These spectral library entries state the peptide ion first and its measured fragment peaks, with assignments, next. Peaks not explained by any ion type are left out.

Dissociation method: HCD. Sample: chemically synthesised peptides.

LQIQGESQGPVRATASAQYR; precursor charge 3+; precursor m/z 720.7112
101.071	3	Q immonium
136.076	5	Y immonium
158.093	4	y1-NH3
159.076	2	internal-AS
169.133	2	internal-PV-CO
175.119	18	y1
186.087	3	internal-QG
187.072	4	internal-GE
197.129	8	internal-PV
214.155	9	a2
216.099	3	internal-SQ
224.140	2	b2-H2O
225.123	30	b2-NH3
242.150	100	b2
299.172	4	internal-IQG
315.130	3	internal-QGE
321.154	7	y2-NH3
338.183	4	y2
355.235	7	b3
370.209	2	internal-QIQ
466.244	3	y3
512.272	3	y9²⁺
537.278	3	y4
610.329	5	y11²⁺
624.310	4	y5
630.329	3	y12-NH3²⁺
630.827	3	y12-NH3²⁺ 13C
638.841	16	y12²⁺
694.357	3	y13-NH3²⁺
695.352	6	y6
702.873	7	y13²⁺
737.879	3	y14-NH3²⁺
746.389	40	y14²⁺
796.399	8	y7
802.403	2	y15-NH3²⁺
810.909	9	y15²⁺
811.410	11	y15²⁺ 13C
830.414	4	y16-H2O²⁺
830.910	4	y16-NH3²⁺
831.406	5	y16-NH3²⁺ 13C
839.421	89	y16²⁺
867.434	14	y8
894.446	13	y17-H2O²⁺
894.941	39	y17-NH3²⁺
903.449	72	y17²⁺
950.987	3	y18-H2O²⁺
951.487	8	y18-NH3²⁺
959.993	98	y18²⁺
1006.510	6	y9-NH3
1015.010	2	y19-H2O²⁺
1015.515	11	y19-NH3²⁺
1024.023	4	y19²⁺
1202.626	6	y11-NH3
1259.648	10	y12-NH3
How sure: 0.99